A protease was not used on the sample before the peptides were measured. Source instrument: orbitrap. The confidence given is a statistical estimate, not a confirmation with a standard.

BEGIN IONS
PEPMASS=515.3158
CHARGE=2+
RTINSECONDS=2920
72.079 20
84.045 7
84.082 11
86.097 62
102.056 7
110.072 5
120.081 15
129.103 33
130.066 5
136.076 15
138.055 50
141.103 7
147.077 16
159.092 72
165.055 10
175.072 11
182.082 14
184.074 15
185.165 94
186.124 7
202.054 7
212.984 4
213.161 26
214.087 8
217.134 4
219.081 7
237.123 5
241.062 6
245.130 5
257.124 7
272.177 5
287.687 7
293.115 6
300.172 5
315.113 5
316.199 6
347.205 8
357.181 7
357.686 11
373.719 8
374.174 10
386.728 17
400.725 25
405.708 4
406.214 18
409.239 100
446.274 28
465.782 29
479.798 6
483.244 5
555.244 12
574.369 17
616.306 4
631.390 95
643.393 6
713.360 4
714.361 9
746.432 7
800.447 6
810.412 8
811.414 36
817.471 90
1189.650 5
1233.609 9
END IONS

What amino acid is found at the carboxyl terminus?
It is alanine (A).

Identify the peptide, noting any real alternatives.
* VIWGKVTRA, firm, 99%

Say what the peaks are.
- immonium V, 72.08
- immonium K-NH3, 84.08
- immonium L/I, 86.10
- immonium W, 159.09
- a2, 185.17
- internal GK, 186.12
- b2, 213.16
- internal IW-CO, 272.18
- y5(2+), 287.69
- internal IW, 300.17
- y6(2+), 316.20
- y3, 347.21
- y7-NH3(2+), 400.73
- y7(2+), 409.24
- y4, 446.27
- y8(2+), 465.78
- y5, 574.37
- y6, 631.39
- y7-NH3, 800.45
- y7, 817.47

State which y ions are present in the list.
y3, y4, y5, y6, y7 and y8.